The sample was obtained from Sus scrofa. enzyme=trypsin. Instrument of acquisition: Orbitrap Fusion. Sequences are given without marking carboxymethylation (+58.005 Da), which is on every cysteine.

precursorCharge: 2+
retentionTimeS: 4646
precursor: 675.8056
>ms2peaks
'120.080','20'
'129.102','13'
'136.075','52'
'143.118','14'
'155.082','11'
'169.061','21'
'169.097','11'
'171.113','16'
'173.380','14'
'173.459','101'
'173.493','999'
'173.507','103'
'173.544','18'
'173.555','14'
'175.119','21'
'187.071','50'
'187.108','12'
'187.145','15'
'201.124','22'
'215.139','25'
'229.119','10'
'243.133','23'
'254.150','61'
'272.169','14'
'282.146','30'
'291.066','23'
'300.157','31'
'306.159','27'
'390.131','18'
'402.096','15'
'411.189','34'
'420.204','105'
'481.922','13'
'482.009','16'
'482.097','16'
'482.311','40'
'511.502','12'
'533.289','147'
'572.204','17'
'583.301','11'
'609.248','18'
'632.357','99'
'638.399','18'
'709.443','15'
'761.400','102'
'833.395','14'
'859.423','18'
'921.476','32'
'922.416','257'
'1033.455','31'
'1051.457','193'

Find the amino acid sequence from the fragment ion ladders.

For precursor m/z 675.8056 and charge 2+: neutral mass 1349.597 Da.

y series, read from the C-terminus, beginning at water plus a proton (19.018):
y1 175.119: +156.101 = R
y2 306.159: +131.040 = M
y3 420.204: +114.045 = N
y4 533.289: +113.085 = L/I
y5 632.357: +99.068 = V
y6 761.400: +129.043 = E
y7 922.416: +161.016 = C(+58.01)
y8 1051.457: +129.041 = E
Gap from the last y ion to MH+: 299.15 = a gap that could be L/I + W

Take a proton (1.007) as the start and read the b series from the N-terminus:
b? 187.071: +186.064 = a gap that could be W, or A + D, or E + G
b? 300.157: +113.086 = L/I

Combined: <gap 186.064>LECEVLNMR. These steps give only the mass of each gap. Any L could be I.

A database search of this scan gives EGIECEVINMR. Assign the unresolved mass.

- EG: calculated 186.064, observed 186.064
Its calculated mass is 1349.596 Da, and the precursor gives 1349.597.

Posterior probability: 99%
Annotation: 922.416 = y7 | 1051.457 = y8 | 533.289 = y4 | 420.204 = y3 | 761.400 = y6 | 632.357 = y5 | 187.071 = b2 | 411.189 = b4-H2O | 300.157 = b3 | 1033.455 = y8-H2O | 282.146 = b3-H2O | 306.159 = y2 | 175.119 = y1 | 169.061 = b2-H2O | 572.204 = b5-H2O